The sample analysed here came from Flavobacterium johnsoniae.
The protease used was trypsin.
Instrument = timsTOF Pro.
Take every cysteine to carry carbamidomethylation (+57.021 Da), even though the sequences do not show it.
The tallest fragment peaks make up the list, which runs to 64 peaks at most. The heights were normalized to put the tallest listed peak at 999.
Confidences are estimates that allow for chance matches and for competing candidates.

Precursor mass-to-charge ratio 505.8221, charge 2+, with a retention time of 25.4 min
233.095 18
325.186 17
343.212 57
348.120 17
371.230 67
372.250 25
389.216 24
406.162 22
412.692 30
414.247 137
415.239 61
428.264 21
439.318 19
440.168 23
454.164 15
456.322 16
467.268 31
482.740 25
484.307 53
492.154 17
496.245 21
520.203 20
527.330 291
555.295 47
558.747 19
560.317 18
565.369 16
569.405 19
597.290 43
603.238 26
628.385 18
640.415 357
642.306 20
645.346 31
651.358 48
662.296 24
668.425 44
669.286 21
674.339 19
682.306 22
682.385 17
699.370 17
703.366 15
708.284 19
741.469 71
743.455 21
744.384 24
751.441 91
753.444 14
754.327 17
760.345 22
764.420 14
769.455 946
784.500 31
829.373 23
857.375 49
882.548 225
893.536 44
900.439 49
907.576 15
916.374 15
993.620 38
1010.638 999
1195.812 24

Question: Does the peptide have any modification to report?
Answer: No, nothing to report.

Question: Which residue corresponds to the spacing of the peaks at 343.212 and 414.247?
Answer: Here the gap is 71.035, a match for alanine (A) with its residue mass of 71.037.

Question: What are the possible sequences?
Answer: KIEILAPAR, 0.99

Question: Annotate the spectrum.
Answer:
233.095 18 ?
325.186 17 ?
343.212 57 y3
348.120 17 ?
371.230 67 b3
372.250 25 ?
389.216 24 ?
406.162 22 ?
412.692 30 ?
414.247 137 y4
415.239 61 ?
428.264 21 ?
439.318 19 ?
440.168 23 ?
454.164 15 ?
456.322 16 a4
467.268 31 ?
482.740 25 ?
484.307 53 b4
492.154 17 ?
496.245 21 ?
520.203 20 ?
527.330 291 y5
555.295 47 ?
558.747 19 ?
560.317 18 ?
565.369 16 ?
569.405 19 ?
597.290 43 ?
603.238 26 ?
628.385 18 ?
640.415 357 y6
642.306 20 ?
645.346 31 ?
651.358 48 ?
662.296 24 ?
668.425 44 b6
669.286 21 ?
674.339 19 ?
682.306 22 ?
682.385 17 ?
699.370 17 ?
703.366 15 ?
708.284 19 ?
741.469 71 ?
743.455 21 ?
744.384 24 ?
751.441 91 y7-H2O
753.444 14 ?
754.327 17 ?
760.345 22 ?
764.420 14 ?
769.455 946 y7
784.500 31 ?
829.373 23 ?
857.375 49 ?
882.548 225 y8
893.536 44 ?
900.439 49 ?
907.576 15 ?
916.374 15 ?
993.620 38 ?
1010.638 999 prec
1195.812 24 ?